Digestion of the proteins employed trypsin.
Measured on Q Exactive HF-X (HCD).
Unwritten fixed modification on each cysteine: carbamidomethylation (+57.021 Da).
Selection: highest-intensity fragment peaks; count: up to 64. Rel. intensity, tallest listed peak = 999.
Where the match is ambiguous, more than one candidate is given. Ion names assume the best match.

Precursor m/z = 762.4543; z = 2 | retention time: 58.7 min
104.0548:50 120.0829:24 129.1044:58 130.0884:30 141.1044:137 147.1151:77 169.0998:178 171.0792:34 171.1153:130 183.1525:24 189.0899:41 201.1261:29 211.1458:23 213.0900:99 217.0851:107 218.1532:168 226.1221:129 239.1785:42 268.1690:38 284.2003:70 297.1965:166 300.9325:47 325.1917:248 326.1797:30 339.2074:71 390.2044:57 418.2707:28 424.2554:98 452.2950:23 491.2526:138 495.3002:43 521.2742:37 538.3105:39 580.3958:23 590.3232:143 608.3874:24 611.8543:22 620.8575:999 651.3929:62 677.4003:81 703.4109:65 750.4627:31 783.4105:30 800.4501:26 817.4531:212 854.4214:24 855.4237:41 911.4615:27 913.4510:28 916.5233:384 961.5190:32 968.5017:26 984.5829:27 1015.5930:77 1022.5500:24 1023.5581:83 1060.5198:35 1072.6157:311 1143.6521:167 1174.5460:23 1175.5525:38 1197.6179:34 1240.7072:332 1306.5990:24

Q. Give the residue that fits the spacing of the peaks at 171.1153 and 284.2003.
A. The observed gap, 113.0850, agrees with the residue mass of leucine or isoleucine (L/I), 113.0841.

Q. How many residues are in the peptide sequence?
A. Residues: 16.

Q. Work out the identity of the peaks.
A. 147.1151 -> y(1)+ +K | 218.1532 -> y(2)+ +A | 390.2044 -> y(4)+ +GD | 491.2526 -> y(5)+ +T | 590.3232 -> y(6)+ +V | 703.4109 -> y(7)+ +I | 817.4531 -> y(8)+ +N | 916.5233 -> y(9)+ +V | 1015.5930 -> y(10)+ +V | 1072.6157 -> y(11)+ +G | 1143.6521 -> y(12)+ +A | 1240.7072 -> y(13)+ +P | 620.8575 -> y(13)++ | 677.4003 -> y(14)++ +L | 171.1153 -> b(2)+ +IG | 284.2003 -> b(3)+ +L | 452.2950 -> b(5)+ +PA | 608.3874 -> b(7)+ +GV | 129.1044 -> y(1)-H2O+ | 130.0884 -> y(1)-NH3+ | 201.1261 -> y(2)-NH3+ | 611.8543 -> y(13)-H2O++ | 141.1044 -> int(PA-CO) | 169.0998 -> int(PA) | 183.1525 -> int(LP-CO) | 211.1458 -> int(LP) | 226.1221 -> int(PAG) | 268.1690 -> int(GLP) | 325.1917 -> int(PAGV) | 339.2074 -> int(GLPA) | 538.3105 -> int(PAGVVN)

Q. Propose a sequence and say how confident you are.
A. IGLPAGVVNIVTGDAK
Match probability: 99%

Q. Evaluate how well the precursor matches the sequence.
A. With a calculated m/z of 762.4432, the error comes to +14.5 ppm.

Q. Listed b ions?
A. b2, b3, b5 and b7.